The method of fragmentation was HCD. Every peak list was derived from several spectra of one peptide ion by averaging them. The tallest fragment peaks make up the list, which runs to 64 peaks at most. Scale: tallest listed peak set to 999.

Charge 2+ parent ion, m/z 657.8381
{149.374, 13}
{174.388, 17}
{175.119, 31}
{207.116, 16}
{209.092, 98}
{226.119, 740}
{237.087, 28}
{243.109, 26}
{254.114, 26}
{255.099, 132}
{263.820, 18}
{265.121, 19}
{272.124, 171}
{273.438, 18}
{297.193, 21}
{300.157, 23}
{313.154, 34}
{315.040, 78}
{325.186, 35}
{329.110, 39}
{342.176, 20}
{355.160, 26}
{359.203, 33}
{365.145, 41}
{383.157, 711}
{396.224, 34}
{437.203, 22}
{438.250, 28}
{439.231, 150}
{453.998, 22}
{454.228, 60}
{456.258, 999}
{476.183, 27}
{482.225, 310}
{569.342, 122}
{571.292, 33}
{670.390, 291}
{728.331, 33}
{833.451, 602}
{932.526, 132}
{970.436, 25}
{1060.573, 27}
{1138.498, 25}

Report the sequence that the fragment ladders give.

The precursor m/z of 657.8381 at charge 2+ translates to a neutral mass of 1313.662 Da.

In the y series, reading runs from the C-terminus and begins at water plus a proton (19.018):
y1 175.119: +156.101 = R
y3 359.203: +184.084 = a gap (could be P + S, in either order)
y4 456.258: +97.055 = P
y5 569.342: +113.084 = L/I
y6 670.390: +101.048 = T
y7 833.451: +163.061 = Y
y8 932.526: +99.075 = V
y9 1060.573: +128.047 = Q
Last y ion to MH+: 254.10 = a stretch of undetermined residues

Take a proton (1.007) as the start and read the b series from the N-terminus:
b? 255.099: +254.092 = a stretch of undetermined residues
b? 383.157: +128.058 = Q
b? 482.225: +99.068 = V

Together the steps give (254.092 Da)QVYTLP(184.084 Da)R, with each open stretch written as its mass. I and L are not distinguished.

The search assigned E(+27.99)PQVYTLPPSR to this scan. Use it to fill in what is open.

E(+27.99)P weighs 254.090, for the gap of 254.092.
PS weighs 184.085, for the gap of 184.084.
Whole peptide: calculated 1313.662 Da, measured 1313.662.

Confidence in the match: high, 99%
Annotation: 175.119 y1, 226.119 int(PQ), 237.087 b2-18, 255.099 b2, 265.121 int(YT), 325.186 int(PQV), 342.176 y3-17, 355.160 a3, 359.203 y3, 365.145 b3-18, 383.157 b3, 438.250 y4-18, 439.231 y4-17, 454.228 a4, 456.258 y4, 482.225 b4, 569.342 y5, 670.390 y6, 728.331 b6-18, 833.451 y7, 932.526 y8, 1060.573 y9